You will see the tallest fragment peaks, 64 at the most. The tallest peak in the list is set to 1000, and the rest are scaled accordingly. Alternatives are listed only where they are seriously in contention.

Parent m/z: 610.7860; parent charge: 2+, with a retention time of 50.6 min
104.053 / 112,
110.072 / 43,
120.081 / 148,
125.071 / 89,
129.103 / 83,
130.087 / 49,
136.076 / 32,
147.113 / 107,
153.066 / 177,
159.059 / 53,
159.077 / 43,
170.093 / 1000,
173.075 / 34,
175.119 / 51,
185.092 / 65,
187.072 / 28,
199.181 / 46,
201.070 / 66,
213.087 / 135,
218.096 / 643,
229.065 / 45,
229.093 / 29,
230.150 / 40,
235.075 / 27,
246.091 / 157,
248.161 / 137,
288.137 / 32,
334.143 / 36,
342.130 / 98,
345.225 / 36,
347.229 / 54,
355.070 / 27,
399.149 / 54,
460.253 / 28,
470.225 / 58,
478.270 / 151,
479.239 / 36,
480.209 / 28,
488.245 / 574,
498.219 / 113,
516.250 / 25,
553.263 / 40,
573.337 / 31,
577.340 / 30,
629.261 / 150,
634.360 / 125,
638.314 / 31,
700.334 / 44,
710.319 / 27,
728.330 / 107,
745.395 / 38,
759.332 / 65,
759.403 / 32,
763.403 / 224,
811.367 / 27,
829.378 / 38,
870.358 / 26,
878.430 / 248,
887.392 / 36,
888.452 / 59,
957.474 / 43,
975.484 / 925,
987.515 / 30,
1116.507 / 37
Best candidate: NMPDEGVMVTK (almost certain)
Elemental formula: C50H85N13O18S2
Theoretical neutral mass: 1219.5577 Da
Cleavages seen: 9 of 10
Organism: Homo sapiens
Precursor neutral mass: 1219.557 Da
Order not fixed by the main ion series: N1-M2
Fragment assignments: y1 at 147.113; y2 at 248.161; y3 at 347.229; y4 at 478.270; y5 at 577.340; y6 at 634.360; y7 at 763.403; y8 at 878.430; y9 at 975.484; y9²⁺ at 488.245; b2 at 246.091; y1-H2O at 129.103; y1-NH3 at 130.087; y2-H2O at 230.150; y7-H2O at 745.395; y9-H2O at 957.474; y9-H2O²⁺ at 479.239; b2-NH3 at 229.065; a2 at 218.096; internal-EG-CO at 159.077; internal-PD-CO at 185.092; internal-EG at 187.072; internal-PD at 213.087; internal-GVM at 288.137; internal-PDE at 342.130; internal-PDEG at 399.149; internal-PDEGV at 498.219; internal-PDEGVM at 629.261; imm. M at 104.053

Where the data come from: The sample was prepared from Homo sapiens. Experimental condition: material: saliva; clinical group: healthy; fraction: 2. The data were collected using HCD fragmentation.